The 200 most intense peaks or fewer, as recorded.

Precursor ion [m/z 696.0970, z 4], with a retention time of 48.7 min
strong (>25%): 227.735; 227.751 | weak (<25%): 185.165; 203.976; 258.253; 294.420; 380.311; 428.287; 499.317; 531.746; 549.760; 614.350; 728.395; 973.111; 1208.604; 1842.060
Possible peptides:
- IVEFLQSFDEITAMTGDGVNDAPALK (60%)
Precursor neutral mass: 2780.359 Da
Ions assigned: 428.287 is y(4) | 614.350 is y(6) | 728.395 is y(7) | 185.165 is a(2)

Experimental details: The protease here was trypsin. Tandem mass spectra were obtained by HCD.